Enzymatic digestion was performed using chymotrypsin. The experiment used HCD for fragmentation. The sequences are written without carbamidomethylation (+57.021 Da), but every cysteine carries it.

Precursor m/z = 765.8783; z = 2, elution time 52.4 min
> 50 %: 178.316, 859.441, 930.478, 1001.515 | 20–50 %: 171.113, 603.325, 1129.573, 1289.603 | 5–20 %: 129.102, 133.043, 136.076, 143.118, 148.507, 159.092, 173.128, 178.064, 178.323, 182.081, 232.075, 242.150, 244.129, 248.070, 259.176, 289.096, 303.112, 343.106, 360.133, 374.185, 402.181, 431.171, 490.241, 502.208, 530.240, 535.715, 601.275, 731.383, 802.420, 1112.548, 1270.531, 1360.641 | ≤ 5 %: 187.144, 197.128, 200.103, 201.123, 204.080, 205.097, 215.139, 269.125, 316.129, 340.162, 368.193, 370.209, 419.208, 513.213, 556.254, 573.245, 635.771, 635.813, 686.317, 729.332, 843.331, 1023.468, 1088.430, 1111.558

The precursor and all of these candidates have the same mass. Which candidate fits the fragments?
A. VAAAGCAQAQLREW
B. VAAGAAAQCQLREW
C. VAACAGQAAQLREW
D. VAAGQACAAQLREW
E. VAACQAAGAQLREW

Option E, VAACQAAGAQLREW.

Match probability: 99%
Fragment annotation: 205.10 y1; 490.24 y3; 603.33 y4; 731.38 y5; 802.42 y6; 859.44 y7; 930.48 y8; 1001.52 y9; 1129.57 y10; 1289.60 y11; 1360.64 y12; 171.11 b2; 242.15 b3; 402.18 b4; 530.24 b5; 601.28 b6; 729.33 b8; 316.13 y2-H2O; 1111.56 y10-H2O; 1112.55 y10-NH3; 513.21 b5-NH3; 143.12 a2; 374.19 a4; 200.10 QA internal; 204.08 AC-CO internal; 232.08 AC internal; 289.10 CQ internal; 303.11 AAC internal; 360.13 ACQ internal; 370.21 GAQL internal; 431.17 AACQ internal; 133.04 imm. C(cam); 159.09 imm. W